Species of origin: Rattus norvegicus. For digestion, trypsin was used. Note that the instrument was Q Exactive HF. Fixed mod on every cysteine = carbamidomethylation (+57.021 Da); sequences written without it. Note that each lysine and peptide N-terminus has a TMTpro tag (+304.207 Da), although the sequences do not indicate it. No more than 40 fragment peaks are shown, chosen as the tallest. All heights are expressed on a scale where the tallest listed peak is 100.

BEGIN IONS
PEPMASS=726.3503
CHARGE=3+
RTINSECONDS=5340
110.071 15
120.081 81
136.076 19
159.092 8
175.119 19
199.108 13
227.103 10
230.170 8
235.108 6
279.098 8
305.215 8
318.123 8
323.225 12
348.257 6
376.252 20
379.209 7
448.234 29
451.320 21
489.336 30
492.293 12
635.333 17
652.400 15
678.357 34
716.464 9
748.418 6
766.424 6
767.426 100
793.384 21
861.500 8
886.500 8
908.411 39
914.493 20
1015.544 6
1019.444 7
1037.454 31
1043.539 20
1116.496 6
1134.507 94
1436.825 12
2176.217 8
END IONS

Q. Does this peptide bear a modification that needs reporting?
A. Yes, the peptide is modified: deamidation on N9.

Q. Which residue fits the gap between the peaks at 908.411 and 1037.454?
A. The peaks are 129.043 apart, matching glutamate (E) with residue mass 129.043.

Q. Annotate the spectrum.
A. 120.08 (imm(F)) | 136.08 (imm(Y)) | 175.12 (y1) | 199.11 (int EP-CO) | 227.10 (int EP) | 279.10 (int YD) | 305.22 (tag ion) | 348.26 (a1) | 376.25 (b1) | 379.21 (y3) | 489.34 (b2) | 492.29 (y4) | 652.40 (b3) | 678.36 (y6) | 767.43 (b4) | 793.38 (y7) | 886.50 (a5) | 908.41 (y8) | 914.49 (b5) | 1015.54 (a6) | 1019.44 (y9-H2O) | 1037.45 (y9) | 1043.54 (b6) | 1116.50 (y10-H2O) | 1134.51 (y10)

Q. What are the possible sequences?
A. ALYDFEPEN[Deamidated]DGELGFR (99%)

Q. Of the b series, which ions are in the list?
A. b1, b2, b3, b4, b5 and b6.

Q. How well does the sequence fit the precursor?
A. Referenced to the computed m/z of 726.3501, the error is +0.3 ppm.

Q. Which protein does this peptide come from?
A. Endophilin-A2 (Sh3gl1, O35964), residues 313 to 328.